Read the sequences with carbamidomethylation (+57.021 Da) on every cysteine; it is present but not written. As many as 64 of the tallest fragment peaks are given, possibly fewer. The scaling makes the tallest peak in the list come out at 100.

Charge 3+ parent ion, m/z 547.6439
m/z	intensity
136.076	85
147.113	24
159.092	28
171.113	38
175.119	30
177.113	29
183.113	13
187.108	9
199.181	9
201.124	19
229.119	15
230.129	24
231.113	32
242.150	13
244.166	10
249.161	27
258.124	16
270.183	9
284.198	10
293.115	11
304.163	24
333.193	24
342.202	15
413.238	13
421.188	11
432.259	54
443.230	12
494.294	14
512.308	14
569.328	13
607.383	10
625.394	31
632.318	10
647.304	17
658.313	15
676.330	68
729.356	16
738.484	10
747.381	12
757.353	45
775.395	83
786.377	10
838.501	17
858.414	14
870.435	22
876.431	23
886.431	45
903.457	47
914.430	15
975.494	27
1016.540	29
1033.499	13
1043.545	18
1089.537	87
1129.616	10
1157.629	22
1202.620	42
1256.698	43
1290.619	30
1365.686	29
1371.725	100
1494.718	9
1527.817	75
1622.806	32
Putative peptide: LK[Formyl]EILLQVEDERK 60%; else [Formyl]-LKEILLQVEDERK 25%; else none of these 15%
Protein match: Myosin-11 (MYH11, P35749)
Protein's organism: Homo sapiens
Neutral mass: 1639.910 Da
Marked peaks for the leading candidate:
* 147.113 = y1
* 270.183 = b2
* 432.259 = y3
* 443.230 = y7-H2O²⁺
* 494.294 = b4-H2O
* 512.308 = b4
* 607.383 = b5-H2O
* 625.394 = b5
* 658.313 = y5-H2O
* 676.330 = y5
* 738.484 = b6
* 775.395 = y6
* 886.431 = y7-NH3
* 903.457 = y7
* 1016.540 = y8
* 1129.616 = y9
* 1527.817 = y12

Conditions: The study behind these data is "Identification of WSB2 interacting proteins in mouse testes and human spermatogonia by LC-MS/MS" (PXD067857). The study covers Homo sapiens and Mus musculus. Experimental condition: material: testis lysate; treatment: anti-WSB2 pull-down. Digestion was done with trypsin. The instrument in this experiment was Orbitrap Fusion Lumos. Charge deconvolution was applied to those fragments whose charge was readable.